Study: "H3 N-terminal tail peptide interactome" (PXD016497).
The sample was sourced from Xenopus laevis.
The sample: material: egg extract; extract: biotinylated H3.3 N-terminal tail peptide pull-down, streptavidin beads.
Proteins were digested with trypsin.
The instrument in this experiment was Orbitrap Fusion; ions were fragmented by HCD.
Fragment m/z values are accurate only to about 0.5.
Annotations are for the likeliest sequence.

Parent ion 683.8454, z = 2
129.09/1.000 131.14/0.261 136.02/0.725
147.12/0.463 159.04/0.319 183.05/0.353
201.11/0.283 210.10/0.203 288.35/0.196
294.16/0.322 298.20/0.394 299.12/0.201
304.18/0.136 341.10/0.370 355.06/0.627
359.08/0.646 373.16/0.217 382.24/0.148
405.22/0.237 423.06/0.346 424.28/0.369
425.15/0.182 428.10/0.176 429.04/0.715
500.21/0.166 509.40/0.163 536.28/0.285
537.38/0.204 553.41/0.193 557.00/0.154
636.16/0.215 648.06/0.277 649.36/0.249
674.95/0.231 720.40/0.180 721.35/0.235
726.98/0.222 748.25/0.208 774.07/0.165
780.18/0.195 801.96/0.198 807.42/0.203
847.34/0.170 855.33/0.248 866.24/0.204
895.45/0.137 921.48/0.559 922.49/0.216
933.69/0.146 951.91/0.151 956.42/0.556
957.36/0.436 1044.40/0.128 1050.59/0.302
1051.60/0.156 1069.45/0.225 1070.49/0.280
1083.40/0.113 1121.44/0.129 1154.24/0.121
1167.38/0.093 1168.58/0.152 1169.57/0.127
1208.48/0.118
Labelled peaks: 129.09 [y1-H2O], 921.48 [y8], 147.12 [y1], 423.06 [y3], 294.16 [y2], 159.04 [b2], 1050.59 [y9], 536.28 [y4], 131.14 [a2], 649.36 [y5], 405.22 [y3-H2O], 674.95 [parent-H2O++], 922.49 [y8 M+1], 807.42 [y7], 720.40 [y6], 428.10 [b5-H2O], 1051.60 [y9 M+1], 1121.44 [y10], 1208.48 [y11]
ID: GTSAENSALIEFK
Estimated probability: 0.99
Modifications: none
Formula: C59H95N15O22
Calculated mass: 1365.6776 Da
Precursor error: -1.0 ppm
Intensity explained: 33%
Backbone bonds with an ion: 11 of 12
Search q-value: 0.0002
Order not fixed by the main ion series: G1-T2